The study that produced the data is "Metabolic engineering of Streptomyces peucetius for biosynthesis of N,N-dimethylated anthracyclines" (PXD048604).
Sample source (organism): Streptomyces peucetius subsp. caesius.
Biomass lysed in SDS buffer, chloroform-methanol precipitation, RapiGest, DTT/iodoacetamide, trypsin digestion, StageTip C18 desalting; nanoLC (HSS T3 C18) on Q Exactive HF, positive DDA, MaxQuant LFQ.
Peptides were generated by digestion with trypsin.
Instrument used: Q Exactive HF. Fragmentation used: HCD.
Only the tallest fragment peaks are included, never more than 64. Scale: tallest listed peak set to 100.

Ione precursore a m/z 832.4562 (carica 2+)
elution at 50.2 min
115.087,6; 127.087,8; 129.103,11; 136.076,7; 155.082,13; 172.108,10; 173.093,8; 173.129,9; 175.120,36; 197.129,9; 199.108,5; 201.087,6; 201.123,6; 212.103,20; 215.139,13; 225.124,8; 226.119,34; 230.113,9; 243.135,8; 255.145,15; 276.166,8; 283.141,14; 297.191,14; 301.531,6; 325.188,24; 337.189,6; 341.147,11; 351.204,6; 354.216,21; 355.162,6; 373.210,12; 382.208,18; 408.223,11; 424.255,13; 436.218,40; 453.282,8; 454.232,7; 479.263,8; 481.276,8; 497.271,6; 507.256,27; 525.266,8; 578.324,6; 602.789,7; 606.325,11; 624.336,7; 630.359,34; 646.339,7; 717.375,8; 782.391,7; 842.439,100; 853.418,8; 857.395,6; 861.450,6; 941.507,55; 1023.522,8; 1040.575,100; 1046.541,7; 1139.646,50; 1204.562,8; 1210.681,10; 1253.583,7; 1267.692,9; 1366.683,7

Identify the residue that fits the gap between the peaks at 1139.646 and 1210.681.
The gap comes to 71.035. The residue that fits is alanine (A), residue mass 71.037.

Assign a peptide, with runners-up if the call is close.
ELGPGAVVVPDQIVDR
Assignment confidence: 99%
Close rivals: none found

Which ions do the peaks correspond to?
127.087 [int. GP-CO] | 155.082 [int. GP] | 175.120 [y1] | 197.129 [int. VP] | 212.103 [int. GPG] | 215.139 [a2] | 225.124 [b2-H2O] | 226.119 [int. PGA] | 243.135 [b2] | 283.141 [int. GPGA] | 325.188 [int. LGPG] | 341.147 [int. PDQ] | 424.255 [int. PGAVV] | 436.218 [b5-H2O] | 454.232 [b5] | 497.271 [a6] | 507.256 [b6-H2O] | 525.266 [b6] | 606.325 [b7-H2O] | 624.336 [b7] | 630.359 [y5] | 842.439 [y7] | 941.507 [y8] | 1040.575 [y9] | 1139.646 [y10] | 1210.681 [y11]

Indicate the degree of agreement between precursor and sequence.
Theoretical m/z 832.4543; mass error +2.3 ppm.

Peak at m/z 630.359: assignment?
At m/z 630.359 the ion is y5, which denotes the last 5 residues (QIVDR), charge 1+.